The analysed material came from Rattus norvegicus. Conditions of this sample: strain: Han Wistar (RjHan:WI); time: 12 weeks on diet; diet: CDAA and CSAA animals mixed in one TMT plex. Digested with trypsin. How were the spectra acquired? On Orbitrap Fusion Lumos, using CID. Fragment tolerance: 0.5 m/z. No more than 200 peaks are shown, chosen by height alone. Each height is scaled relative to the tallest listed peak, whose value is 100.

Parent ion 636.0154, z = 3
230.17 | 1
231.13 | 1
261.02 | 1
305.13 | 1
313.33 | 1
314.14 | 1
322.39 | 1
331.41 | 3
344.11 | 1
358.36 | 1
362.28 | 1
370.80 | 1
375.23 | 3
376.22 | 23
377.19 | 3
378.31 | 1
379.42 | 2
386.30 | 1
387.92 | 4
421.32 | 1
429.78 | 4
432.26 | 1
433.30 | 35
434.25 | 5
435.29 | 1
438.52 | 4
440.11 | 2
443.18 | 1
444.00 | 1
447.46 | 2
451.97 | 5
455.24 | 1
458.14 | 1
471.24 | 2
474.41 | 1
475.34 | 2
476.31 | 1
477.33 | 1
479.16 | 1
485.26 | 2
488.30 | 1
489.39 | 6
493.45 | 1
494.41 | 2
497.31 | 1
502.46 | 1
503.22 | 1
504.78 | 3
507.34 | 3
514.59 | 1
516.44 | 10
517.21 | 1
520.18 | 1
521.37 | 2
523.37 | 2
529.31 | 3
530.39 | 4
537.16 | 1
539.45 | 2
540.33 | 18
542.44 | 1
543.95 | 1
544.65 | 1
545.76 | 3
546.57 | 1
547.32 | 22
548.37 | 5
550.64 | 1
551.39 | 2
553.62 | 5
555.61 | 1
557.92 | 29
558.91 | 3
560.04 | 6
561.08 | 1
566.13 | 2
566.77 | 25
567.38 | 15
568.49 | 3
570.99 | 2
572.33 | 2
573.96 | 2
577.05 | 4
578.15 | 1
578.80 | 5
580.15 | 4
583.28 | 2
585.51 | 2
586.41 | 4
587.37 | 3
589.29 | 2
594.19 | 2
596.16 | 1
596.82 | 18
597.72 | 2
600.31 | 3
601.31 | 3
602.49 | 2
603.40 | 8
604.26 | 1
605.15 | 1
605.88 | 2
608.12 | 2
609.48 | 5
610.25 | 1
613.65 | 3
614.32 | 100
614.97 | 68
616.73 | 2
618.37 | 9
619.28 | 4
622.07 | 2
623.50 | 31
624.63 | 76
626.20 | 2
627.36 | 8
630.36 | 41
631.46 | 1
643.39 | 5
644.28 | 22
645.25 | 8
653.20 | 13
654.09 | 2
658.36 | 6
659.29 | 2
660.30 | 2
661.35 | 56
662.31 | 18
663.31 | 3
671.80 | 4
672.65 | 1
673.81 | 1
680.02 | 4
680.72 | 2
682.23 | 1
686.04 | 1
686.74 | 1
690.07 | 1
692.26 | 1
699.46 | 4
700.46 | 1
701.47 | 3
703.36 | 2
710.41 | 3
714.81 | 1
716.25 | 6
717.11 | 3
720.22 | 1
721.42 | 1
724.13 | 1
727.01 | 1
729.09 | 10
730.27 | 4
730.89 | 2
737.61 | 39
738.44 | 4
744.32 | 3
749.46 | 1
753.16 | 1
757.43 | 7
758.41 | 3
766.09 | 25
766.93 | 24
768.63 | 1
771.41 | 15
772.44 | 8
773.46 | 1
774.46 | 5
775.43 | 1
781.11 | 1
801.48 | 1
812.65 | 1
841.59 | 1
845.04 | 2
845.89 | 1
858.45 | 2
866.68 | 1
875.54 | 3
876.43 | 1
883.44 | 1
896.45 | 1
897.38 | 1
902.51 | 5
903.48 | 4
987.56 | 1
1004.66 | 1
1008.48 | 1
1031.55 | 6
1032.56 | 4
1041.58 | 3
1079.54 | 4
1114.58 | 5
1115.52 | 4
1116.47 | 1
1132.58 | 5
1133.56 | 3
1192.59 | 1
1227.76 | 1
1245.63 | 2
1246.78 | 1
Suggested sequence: (+229.16)-DEIAIMETINNGK(+229.16) (very strong)
Modifications: a TMT 6/10/11-plex tag on the N-terminus and a TMT 6/10/11-plex tag on K13 | Formula: C76[13C]8H142N18[15N]2O27S | Calculated mass: 1905.0283 Da | Precursor error: -2.1 ppm | Cleavages seen: 10 of 12 | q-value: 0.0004 | From protein: 4-trimethylaminobutyraldehyde dehydrogenase (Aldh9a1, Q9JLJ3) | Residues: 89-101 | Taxon: Rattus norvegicus | Precursor neutral mass: 1905.024 Da | Residues the ladder does not order: D1-I3
Identified fragments: 376.22 [y1]; 377.19 [y1 isotope]; 433.30 [y2]; 434.25 [y2 isotope]; 516.44 [b7^2+]; 529.31 [y3-18]; 547.32 [y3]; 548.37 [y3 isotope]; 557.92 [b8-18^2+]; 566.77 [b8^2+]; 614.32 [b9-18^2+]; 623.50 [b9^2+]; 624.63 [y9^2+]; 643.39 [y4-18]; 644.28 [y4-17]; 645.25 [y4-17 isotope]; 658.36 [b4]; 659.29 [b4 isotope]; 660.30 [y10^2+]; 661.35 [y4]; 662.31 [y4 isotope]; 737.61 [b11^2+]; 766.09 [b12^2+]; 771.41 [b5]; 772.44 [b5 isotope]; 774.46 [y5]; 775.43 [y5 isotope]; 875.54 [y6]; 876.43 [y6 isotope]; 902.51 [b6]; 903.48 [b6 isotope]; 1031.55 [b7]; 1032.56 [b7 isotope]; 1114.58 [b8-18]; 1115.52 [b8-18 isotope]; 1132.58 [b8]; 1133.56 [b8 isotope]; 1245.63 [b9]; 1246.78 [b9 isotope]